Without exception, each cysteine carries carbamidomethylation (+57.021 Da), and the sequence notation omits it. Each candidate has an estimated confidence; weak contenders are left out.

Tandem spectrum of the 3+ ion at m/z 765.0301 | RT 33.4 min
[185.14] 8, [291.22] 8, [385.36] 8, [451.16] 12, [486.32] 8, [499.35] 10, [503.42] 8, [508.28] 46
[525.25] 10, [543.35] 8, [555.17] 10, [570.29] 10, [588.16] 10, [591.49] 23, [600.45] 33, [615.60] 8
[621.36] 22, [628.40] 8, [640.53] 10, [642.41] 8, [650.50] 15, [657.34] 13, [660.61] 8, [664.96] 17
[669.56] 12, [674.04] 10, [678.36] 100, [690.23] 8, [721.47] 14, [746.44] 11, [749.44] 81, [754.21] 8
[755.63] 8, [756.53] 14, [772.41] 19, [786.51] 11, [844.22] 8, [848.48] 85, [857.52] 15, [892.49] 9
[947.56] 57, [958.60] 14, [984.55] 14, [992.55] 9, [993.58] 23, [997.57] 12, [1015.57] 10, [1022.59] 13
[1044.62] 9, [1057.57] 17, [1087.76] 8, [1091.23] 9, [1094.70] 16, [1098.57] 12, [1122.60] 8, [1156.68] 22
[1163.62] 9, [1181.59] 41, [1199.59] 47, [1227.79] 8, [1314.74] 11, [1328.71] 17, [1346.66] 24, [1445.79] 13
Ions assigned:
291.22 y3
451.16 y4
508.28 y5
621.36 y6
678.36 y7
749.44 y8
848.48 y9
947.56 y10
1094.70 y11
185.14 b2
385.36 b4
486.32 b5
543.35 b6
657.34 b7
772.41 b8
984.55 b10
1098.57 b11
1199.59 b12
600.45 b12²⁺
1346.66 b13
674.04 b13²⁺
1445.79 b14
525.25 b6-H2O
1181.59 b12-H2O
591.49 b12-H2O²⁺
664.96 b13-H2O²⁺
Putative IDs:
1. ALAETGNDPDNTFVVAGIGCSGK (prob. 0.99)
Mods: only the fixed ones; Monoisotopic mass: 2292.0692 Da; Stretches of unproven order: A1-L2, A3-E4, P9-D10, S21-K23

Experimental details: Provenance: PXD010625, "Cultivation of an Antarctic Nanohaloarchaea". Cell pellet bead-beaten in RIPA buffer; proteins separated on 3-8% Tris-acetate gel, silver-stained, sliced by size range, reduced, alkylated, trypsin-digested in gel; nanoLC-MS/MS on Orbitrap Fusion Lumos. Conditions of this sample: run type: fraction series; organism: Candidatus Nanohaloarchaeum antarcticus with Halorubrum lacusprofundi (enrichment co-culture); material: cells (whole cell protein extract); extract: SDS-PAGE gel slice, in-gel trypsin digest; fraction: gel slice 175-315 kDa. Protease used: trypsin. Acquired on Orbitrap Fusion Lumos. Fragment tolerance: 0.5 m/z.